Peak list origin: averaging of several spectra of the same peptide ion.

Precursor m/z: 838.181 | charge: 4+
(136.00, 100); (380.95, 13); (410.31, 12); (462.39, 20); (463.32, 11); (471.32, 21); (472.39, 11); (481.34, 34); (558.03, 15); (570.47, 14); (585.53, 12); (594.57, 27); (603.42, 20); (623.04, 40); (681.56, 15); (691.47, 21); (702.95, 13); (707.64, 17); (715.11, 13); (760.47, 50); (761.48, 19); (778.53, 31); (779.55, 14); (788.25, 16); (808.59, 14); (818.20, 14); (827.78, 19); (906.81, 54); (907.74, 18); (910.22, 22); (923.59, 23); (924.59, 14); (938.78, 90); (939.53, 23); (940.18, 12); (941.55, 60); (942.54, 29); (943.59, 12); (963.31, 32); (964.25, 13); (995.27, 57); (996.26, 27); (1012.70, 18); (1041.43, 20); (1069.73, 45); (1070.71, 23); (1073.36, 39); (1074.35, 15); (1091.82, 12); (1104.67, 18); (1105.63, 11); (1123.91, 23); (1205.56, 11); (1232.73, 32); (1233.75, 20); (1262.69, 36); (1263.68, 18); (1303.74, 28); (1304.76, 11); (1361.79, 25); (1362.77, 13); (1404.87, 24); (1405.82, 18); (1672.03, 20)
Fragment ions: {"y5": 570.47, "y6 +H": 707.64, "y7 +T": 808.59, "y9 +GF": 1012.70, "y10 +G": 1069.73, "y11 +Y": 1232.73, "y12 +A": 1303.74, "y13 +T": 1404.87, "y13²⁺": 702.95, "y15²⁺ +GL": 788.25, "y16 +P": 1672.03, "y16³⁺": 558.03, "y17²⁺ +M(+15.99)": 910.22, "y18²⁺ +G": 938.78, "y19²⁺ +L": 995.27, "y21²⁺ +GV": 1073.36, "y22²⁺ +T": 1123.91, "b4": 481.34, "b6 +PL": 691.47, "b7 +S": 778.53, "b8 +Y": 941.55, "b9 +Y": 1104.67, "b10²⁺ +T": 603.42, "b11 +G": 1262.69, "b12 +V": 1361.79, "b12²⁺": 681.56, "y16-H2O²⁺": 827.78, "b7-H2O": 760.47, "b8-H2O": 923.59, "y4 or b8²⁺": 471.32, "y23²⁺ or b10": 1205.56, "Imm-Y": 136.00, "b7-H2O isotope": 761.48, "b7 isotope": 779.55, "b8-H2O isotope": 924.59, "b8 isotope": 942.54, "y10 isotope": 1070.71, "b9 isotope": 1105.63, "y11 isotope": 1233.75, "b11 isotope": 1263.68, "y12 isotope": 1304.76, "b12 isotope": 1362.77, "y13 isotope": 1405.82}
ID: HTELPLSYYTGVLGM(+15.99)PGLTAYGGFTHVARPK, 99%
Calculated monoisotopic mass: 3348.6965 Da
Share of listed intensity explained: 74%
Bonds covered: 20 of 30
Stretches of unproven order: H1-L4, P5-L6, G17-L18, G23-F24, V27-K31

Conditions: Species of origin: Zea mays. The fragments were produced by HCD. Fragment tolerance: 0.5 m/z.